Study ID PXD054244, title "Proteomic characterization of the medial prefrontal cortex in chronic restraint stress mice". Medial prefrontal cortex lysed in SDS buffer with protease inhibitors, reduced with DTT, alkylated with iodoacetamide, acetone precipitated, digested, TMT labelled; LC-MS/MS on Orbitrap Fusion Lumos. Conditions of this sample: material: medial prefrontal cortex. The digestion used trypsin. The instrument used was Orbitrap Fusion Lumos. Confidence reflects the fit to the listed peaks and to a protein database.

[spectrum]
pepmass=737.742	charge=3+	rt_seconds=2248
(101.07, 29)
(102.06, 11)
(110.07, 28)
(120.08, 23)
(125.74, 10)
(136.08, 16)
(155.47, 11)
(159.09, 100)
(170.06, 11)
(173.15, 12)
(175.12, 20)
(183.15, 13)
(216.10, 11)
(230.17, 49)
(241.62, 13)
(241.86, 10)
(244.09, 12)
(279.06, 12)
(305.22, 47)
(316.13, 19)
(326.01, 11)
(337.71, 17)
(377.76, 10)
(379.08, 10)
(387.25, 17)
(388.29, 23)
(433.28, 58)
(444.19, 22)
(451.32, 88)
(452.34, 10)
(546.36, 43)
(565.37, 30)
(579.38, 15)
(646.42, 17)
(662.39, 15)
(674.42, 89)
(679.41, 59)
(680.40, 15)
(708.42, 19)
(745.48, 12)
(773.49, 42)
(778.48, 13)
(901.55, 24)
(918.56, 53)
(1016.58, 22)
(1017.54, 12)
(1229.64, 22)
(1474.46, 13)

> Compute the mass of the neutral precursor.
Neutral mass: 2210.204 Da; formula: (m/z − 1.00728) × 3.

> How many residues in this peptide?
Residue count: 14.

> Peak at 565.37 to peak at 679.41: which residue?
Spacing 114.04 -> asparagine (N), residue mass 114.04.

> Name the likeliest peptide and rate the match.
- (+304.21)-QLQVQDSGSWVNNK(+304.21) [0.99]

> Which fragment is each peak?
101.07 = immonium Q | 159.09 = immonium W | 305.22 = tag ion | 433.28 = b1 | 451.32 = y1 | 546.36 = b2 | 565.37 = y2 | 662.39 = y3-NH3 | 674.42 = b3 | 679.41 = y3 | 773.49 = b4 | 778.48 = y4 | 901.55 = b5 | 1016.58 = b6 | 1229.64 = b9-H2O

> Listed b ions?
b1, b2, b3, b4, b5 and b6.